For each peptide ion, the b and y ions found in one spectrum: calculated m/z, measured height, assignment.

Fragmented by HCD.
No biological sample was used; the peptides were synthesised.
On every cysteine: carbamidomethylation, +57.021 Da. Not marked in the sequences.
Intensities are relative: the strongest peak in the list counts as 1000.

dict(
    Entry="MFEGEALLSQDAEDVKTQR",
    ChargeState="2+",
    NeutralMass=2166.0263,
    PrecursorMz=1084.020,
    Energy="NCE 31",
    peaks=[(175.119,90,"y1"),(279.116,90,"b2"),(303.178,70,"y2"),(404.225,190,"y3"),(408.159,80,"b3"),(465.180,30,"b4"),(532.320,160,"y4"),(594.223,80,"b5"),(631.389,280,"y5"),(638.810,30,"y11²⁺"),(665.260,220,"b6"),(695.352,30,"y12²⁺"),(746.416,70,"y6"),(751.894,70,"y13²⁺"),(778.344,220,"b7"),(787.413,70,"y14²⁺"),(851.934,50,"y15²⁺"),(875.458,70,"y7"),(880.445,150,"y16²⁺"),(891.428,100,"b8"),(944.966,140,"y17²⁺"),(946.495,280,"y8"),(1018.500,40,"y18²⁺"),(1061.522,250,"y9"),(1189.581,250,"y10"),(1276.613,1000,"y11"),(1389.697,660,"y12"),(1502.781,320,"y13"),(1573.818,230,"y14"),(1759.882,70,"y16"),(1888.925,30,"y17")]
)

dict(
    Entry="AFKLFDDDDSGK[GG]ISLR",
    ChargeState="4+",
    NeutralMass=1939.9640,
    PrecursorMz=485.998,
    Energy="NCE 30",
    peaks=[(175.119,220,"y1"),(188.121,20,"y3²⁺"),(219.113,100,"b2"),(244.663,20,"y4²⁺"),(288.203,150,"y2"),(347.208,30,"b3"),(361.697,20,"b6²⁺"),(365.732,130,"y5²⁺"),(375.235,980,"y3"),(394.243,120,"y6²⁺"),(437.759,180,"y7²⁺"),(460.292,140,"b4"),(488.319,1000,"y4"),(495.272,80,"y8²⁺"),(552.786,70,"y9²⁺"),(574.960,130,"y14³⁺"),(607.360,60,"b5"),(610.299,80,"y10²⁺"),(623.983,70,"y15³⁺"),(667.813,90,"y11²⁺"),(722.387,40,"b6"),(727.333,20,"b12²⁺"),(730.457,70,"y5"),(741.347,200,"y12²⁺"),(787.478,200,"y6"),(797.889,90,"y13²⁺"),(861.936,20,"y14²⁺"),(874.510,120,"y7"),(952.441,30,"b8"),(989.537,40,"y8"),(1067.468,20,"b9"),(1104.564,30,"y9"),(1219.591,20,"y10"),(1334.618,30,"y11")]
)

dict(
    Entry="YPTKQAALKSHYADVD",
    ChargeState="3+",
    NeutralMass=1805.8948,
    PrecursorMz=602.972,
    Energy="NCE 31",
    peaks=[(134.045,314,"y1"),(233.113,157,"y2"),(261.123,100,"b2"),(348.140,29,"y3"),(362.171,43,"b3"),(380.703,43,"b7²⁺"),(437.245,43,"b8²⁺"),(490.266,43,"b4"),(613.338,229,"b11²⁺"),(618.325,29,"b5"),(689.362,57,"b6"),(694.870,143,"b12²⁺"),(723.373,57,"y13²⁺"),(730.388,171,"b13²⁺"),(760.399,71,"b7"),(773.897,143,"y14²⁺"),(787.902,1000,"b14²⁺"),(806.332,29,"y7"),(822.423,171,"y15²⁺"),(837.436,171,"b15²⁺"),(873.483,100,"b8"),(934.427,43,"y8"),(1047.510,29,"y9")]
)

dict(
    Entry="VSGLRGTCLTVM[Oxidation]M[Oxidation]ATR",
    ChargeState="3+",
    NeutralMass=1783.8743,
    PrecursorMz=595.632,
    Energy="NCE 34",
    peaks=[(175.119,518,"y1"),(187.108,428,"b2"),(244.129,71,"b3"),(276.167,250,"y2"),(321.141,179,"y5²⁺"),(347.204,286,"y3"),(370.675,143,"y6²⁺"),(416.211,179,"b8²⁺"),(494.239,428,"y4"),(523.277,286,"b10²⁺"),(641.275,1000,"y5"),(671.383,214,"b7"),(740.343,554,"y6"),(799.894,303,"y14²⁺"),(831.414,839,"b8"),(841.391,482,"y7"),(843.410,607,"y15²⁺"),(944.498,393,"b9"),(954.475,54,"y8"),(1045.546,303,"b10"),(1144.614,89,"b11")]
)

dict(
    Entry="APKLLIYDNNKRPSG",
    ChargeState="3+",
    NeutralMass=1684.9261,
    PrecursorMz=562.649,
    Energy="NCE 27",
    peaks=[(169.097,273,"b2"),(260.124,106,"y3"),(297.192,182,"b3"),(329.685,45,"y6²⁺"),(386.707,273,"y7²⁺"),(410.276,212,"b4"),(416.225,136,"y4"),(444.220,61,"y8²⁺"),(457.771,15,"b8²⁺"),(523.360,212,"b5"),(525.752,303,"y9²⁺"),(544.320,106,"y5"),(582.294,394,"y10²⁺"),(636.444,197,"b6"),(638.836,833,"y11²⁺"),(658.363,45,"y6"),(695.378,1000,"y12²⁺"),(713.912,45,"b12²⁺"),(759.425,924,"y13²⁺"),(772.406,106,"y7"),(807.952,167,"y14²⁺"),(887.433,136,"y8"),(914.535,61,"b8"),(1050.496,136,"y9"),(1163.580,30,"y10")]
)

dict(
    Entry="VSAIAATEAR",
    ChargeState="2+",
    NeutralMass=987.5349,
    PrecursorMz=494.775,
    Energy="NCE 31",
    peaks=[(175.119,80,"y1"),(187.108,140,"b2"),(246.156,100,"y2"),(258.145,150,"b3"),(366.206,20,"y7²⁺"),(371.229,50,"b4"),(375.199,30,"y3"),(442.266,10,"b5"),(476.246,160,"y4"),(547.283,380,"y5"),(618.321,1000,"y6"),(731.405,280,"y7"),(802.442,300,"y8"),(889.474,240,"y9")]
)

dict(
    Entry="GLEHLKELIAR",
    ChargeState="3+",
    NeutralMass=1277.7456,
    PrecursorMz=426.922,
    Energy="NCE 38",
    peaks=[(171.113,220,"b2"),(175.119,770,"y1"),(180.124,20,"y3²⁺"),(246.156,760,"y2"),(359.240,1000,"y3"),(365.235,30,"y6²⁺"),(437.214,260,"b4"),(472.324,880,"y4"),(490.306,200,"y8²⁺"),(550.298,170,"b5"),(554.827,20,"y9²⁺"),(601.367,780,"y5"),(678.393,30,"b6"),(729.462,890,"y6"),(807.436,20,"b7"),(842.546,720,"y7")]
)

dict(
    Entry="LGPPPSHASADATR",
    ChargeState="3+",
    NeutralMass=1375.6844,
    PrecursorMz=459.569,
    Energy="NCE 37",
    peaks=[(171.113,120,"b2"),(175.119,180,"y1"),(276.167,30,"y2"),(347.204,550,"y3"),(379.203,40,"b8²⁺"),(414.702,380,"y8²⁺"),(458.218,170,"y9²⁺"),(462.231,170,"y4"),(506.744,550,"y10²⁺"),(533.268,210,"y5"),(555.270,1000,"y11²⁺"),(603.797,30,"y12²⁺"),(620.300,550,"y6"),(632.307,30,"y13²⁺"),(691.337,620,"y7"),(828.396,170,"y8"),(915.428,220,"y9"),(1012.481,460,"y10"),(1109.533,300,"y11")]
)

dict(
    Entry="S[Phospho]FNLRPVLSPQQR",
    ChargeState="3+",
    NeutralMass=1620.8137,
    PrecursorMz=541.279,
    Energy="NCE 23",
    peaks=[(175.119,10,"y1"),(264.648,460,"y4²⁺"),(303.178,30,"y2"),(308.164,310,"y5²⁺"),(315.074,60,"b2"),(349.655,20,"b5²⁺"),(364.706,60,"y6²⁺"),(429.117,40,"b3"),(431.236,50,"y3"),(447.715,20,"b7²⁺"),(462.767,210,"y8²⁺"),(504.257,70,"b8²⁺"),(528.289,750,"y4"),(540.817,760,"y9²⁺"),(542.201,20,"b4"),(547.773,110,"b9²⁺"),(597.359,610,"y10²⁺"),(615.321,490,"y5"),(654.381,1000,"y11²⁺"),(698.302,100,"b5"),(727.915,120,"y12²⁺"),(728.405,280,"y6"),(894.423,90,"b7"),(924.526,60,"y8"),(1007.507,60,"b8"),(1094.539,40,"b9")]
)

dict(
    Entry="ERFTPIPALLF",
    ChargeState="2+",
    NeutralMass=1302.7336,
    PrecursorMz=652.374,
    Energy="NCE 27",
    peaks=[(166.086,100,"y1"),(279.170,280,"y2"),(372.706,30,"b6²⁺"),(392.254,20,"y3"),(421.232,210,"b7²⁺"),(456.751,420,"b8²⁺"),(513.293,420,"b9²⁺"),(534.267,30,"b4"),(560.344,190,"y5"),(569.835,60,"b10²⁺"),(744.404,680,"b6"),(912.494,680,"b8"),(1025.578,1000,"b9"),(1138.662,110,"b10")]
)

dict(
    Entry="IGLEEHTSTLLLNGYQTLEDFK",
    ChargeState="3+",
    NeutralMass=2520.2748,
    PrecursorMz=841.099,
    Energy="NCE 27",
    peaks=[(147.113,130,"y1"),(171.113,40,"b2"),(284.197,20,"b3"),(294.181,380,"y2"),(409.208,240,"y3"),(413.239,30,"b4"),(440.724,30,"y7²⁺"),(484.738,180,"b9²⁺"),(522.256,40,"y8²⁺"),(538.251,290,"y4"),(541.280,530,"b10²⁺"),(542.282,80,"b5"),(597.822,400,"b11²⁺"),(607.788,80,"y10²⁺"),(651.335,260,"y5"),(654.364,140,"b12²⁺"),(664.330,60,"y11²⁺"),(679.341,80,"b6"),(711.385,70,"b13²⁺"),(739.896,240,"b14²⁺"),(752.383,620,"y6"),(780.389,90,"b7"),(821.428,20,"b15²⁺"),(867.421,90,"b8"),(880.441,550,"y7"),(885.457,20,"b16²⁺"),(935.981,20,"b17²⁺"),(968.468,440,"b9"),(1043.504,310,"y8"),(1081.552,960,"b10"),(1100.526,750,"y9"),(1114.558,20,"b20²⁺"),(1188.092,20,"b21²⁺"),(1194.636,1000,"b11"),(1204.603,30,"y21²⁺"),(1214.569,890,"y10"),(1307.721,250,"b12"),(1327.653,290,"y11"),(1421.763,60,"b13"),(1440.737,40,"y12"),(1478.785,70,"b14"),(1641.848,30,"b15")]
)

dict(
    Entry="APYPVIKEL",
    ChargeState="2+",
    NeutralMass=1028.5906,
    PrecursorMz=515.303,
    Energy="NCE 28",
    peaks=[(132.102,40,"y1"),(169.097,440,"b2"),(332.160,250,"b3"),(349.726,250,"y6²⁺"),(389.239,160,"y3"),(429.213,20,"b4"),(431.258,230,"y7²⁺"),(449.755,40,"b8²⁺"),(479.784,210,"y8²⁺"),(502.324,110,"y4"),(528.282,30,"b5"),(601.392,90,"y5"),(641.366,60,"b6"),(698.445,1000,"y6"),(769.461,30,"b7"),(861.508,260,"y7"),(958.561,20,"y8")]
)

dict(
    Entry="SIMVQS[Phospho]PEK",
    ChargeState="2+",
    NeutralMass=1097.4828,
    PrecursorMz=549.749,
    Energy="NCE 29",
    peaks=[(147.113,60,"y1"),(201.123,460,"b2"),(332.164,120,"b3"),(373.208,170,"y3"),(431.232,40,"b4"),(449.691,50,"y7²⁺"),(540.207,80,"y4"),(668.265,110,"y5"),(767.333,420,"y6"),(898.374,1000,"y7")]
)

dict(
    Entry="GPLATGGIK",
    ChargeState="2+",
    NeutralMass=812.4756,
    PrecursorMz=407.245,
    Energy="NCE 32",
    peaks=[(147.113,170,"y1"),(155.081,910,"b2"),(260.197,80,"y2"),(268.166,140,"b3"),(317.218,80,"y3"),(339.203,30,"b4"),(374.240,210,"y4"),(378.734,180,"y8²⁺"),(475.287,420,"y5"),(546.325,1000,"y6"),(659.409,830,"y7")]
)